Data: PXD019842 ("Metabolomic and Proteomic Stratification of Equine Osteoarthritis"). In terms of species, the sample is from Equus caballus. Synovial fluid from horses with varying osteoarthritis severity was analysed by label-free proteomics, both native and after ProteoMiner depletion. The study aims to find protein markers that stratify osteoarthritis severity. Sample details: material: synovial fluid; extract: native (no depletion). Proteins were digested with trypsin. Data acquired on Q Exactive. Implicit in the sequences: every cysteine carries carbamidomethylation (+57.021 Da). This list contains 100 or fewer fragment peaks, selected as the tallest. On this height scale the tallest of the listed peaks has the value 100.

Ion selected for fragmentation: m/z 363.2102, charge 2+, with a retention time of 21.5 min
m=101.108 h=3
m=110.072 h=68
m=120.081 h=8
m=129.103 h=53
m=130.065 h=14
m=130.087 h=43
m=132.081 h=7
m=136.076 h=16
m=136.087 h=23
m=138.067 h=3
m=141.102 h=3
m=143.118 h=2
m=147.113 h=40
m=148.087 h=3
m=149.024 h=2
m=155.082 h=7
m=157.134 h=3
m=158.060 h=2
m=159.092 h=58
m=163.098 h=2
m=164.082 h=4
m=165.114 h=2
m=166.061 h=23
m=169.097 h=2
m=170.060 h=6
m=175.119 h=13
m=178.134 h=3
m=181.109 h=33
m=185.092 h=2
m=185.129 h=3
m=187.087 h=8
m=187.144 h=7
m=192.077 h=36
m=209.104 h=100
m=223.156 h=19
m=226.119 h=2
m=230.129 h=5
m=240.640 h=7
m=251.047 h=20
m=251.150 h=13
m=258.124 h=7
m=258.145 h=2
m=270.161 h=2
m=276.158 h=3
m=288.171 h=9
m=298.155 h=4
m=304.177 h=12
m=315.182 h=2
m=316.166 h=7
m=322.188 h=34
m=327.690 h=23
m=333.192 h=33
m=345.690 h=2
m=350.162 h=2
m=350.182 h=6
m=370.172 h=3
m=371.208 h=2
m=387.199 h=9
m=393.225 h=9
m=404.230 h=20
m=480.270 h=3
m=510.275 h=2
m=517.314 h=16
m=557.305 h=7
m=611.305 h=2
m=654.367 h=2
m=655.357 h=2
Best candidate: AHLAGTR (prob. 90%)
Elemental formula: C30H52N12O9
Monoisotopic mass: 724.3980 Da
Precursor error: +10.8 ppm
Taxon: Equus caballus
Specificity: one end was not made by the enzyme
Residues whose order the peaks leave open: G5-T6
Fragment assignments: {"b2+": 209.104, "imm(H)": 110.072, "b3+": 322.188, "y3+": 333.192, "a2+": 181.109, "y6++": 327.690, "y4+": 404.230, "HL-CO internal": 223.156, "y5+": 517.314, "HL internal": 251.150, "y1+": 175.119, "b3-H2O+": 304.177, "y4-NH3+": 387.199, "b4+": 393.225, "y3-NH3+": 316.166, "LA internal": 185.129, "LA-CO internal": 157.134, "y3-H2O+": 315.182, "y6+": 654.367}